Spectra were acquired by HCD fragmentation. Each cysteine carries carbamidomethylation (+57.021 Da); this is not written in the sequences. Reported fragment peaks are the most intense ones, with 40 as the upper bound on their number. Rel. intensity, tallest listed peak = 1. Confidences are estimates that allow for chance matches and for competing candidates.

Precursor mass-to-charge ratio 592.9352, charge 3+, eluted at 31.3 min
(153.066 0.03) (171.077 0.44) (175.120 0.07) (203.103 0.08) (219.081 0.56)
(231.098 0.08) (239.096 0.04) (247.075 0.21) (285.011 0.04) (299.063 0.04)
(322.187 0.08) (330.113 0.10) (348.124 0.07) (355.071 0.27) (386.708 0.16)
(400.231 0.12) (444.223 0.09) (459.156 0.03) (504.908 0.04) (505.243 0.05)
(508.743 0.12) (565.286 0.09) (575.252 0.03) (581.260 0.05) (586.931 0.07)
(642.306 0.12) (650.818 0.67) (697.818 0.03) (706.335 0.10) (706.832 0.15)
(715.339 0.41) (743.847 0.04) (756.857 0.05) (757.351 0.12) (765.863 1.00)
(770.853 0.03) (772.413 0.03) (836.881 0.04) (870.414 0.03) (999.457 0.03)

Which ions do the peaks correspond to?
175.120	y(1)+
400.231	y(3)+
322.187	y(5)++
772.413	y(6)+
386.708	y(6)++
444.223	y(7)++
508.743	y(8)++
565.286	y(9)++
650.818	y(11)++
715.339	y(12)++
765.863	y(13)++
247.075	b(2)+
348.124	b(3)+
870.414	y(7)-NH3+
999.457	y(8)-NH3+
642.306	y(11)-NH3++
706.335	y(12)-H2O++
706.832	y(12)-NH3++
756.857	y(13)-H2O++
757.351	y(13)-NH3++
330.113	b(3)-H2O+
459.156	b(4)-H2O+
219.081	a(2)+
586.931	p-H2O+++
203.103	internal TE-CO
231.098	internal TE

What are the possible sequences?
N[Deamidated]MTENGLEDESRPQR
How sure: 99%
Runners-up: none found

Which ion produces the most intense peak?
The m/z 765.863 peak is y(13)++, meaning the last 13 residues (TENGLEDESRPQR), charge 2+.